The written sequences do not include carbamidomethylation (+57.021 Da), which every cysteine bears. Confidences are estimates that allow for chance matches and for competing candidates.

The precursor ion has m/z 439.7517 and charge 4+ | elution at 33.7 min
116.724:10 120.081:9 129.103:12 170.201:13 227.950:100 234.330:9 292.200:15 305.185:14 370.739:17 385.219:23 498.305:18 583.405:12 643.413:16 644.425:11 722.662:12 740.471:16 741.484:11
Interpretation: LRDILNM(ox)SGPPLKTGK (confidence 0.90)
Error: +3.6 ppm | Bond coverage: 5 of 15 | From protein: Cytosol aminopeptidase (LAP3, G5APR2) | Protein positions: 67-82 | Neutral mass: 1754.978 Da
Fragment matches:
y1-H2O 129.10
y3 305.19
y7++ 370.74
b3 385.22
b4 498.31
y6 643.41
y7 740.47

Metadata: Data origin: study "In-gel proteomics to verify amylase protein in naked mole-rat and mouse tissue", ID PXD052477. Organisms in this study: Mus musculus and Heterocephalus glaber. Experimental condition: extract: in-gel tryptic digest. Proteolysis was carried out with trypsin. Fragmentation: HCD; instrument: Orbitrap Exploris 480.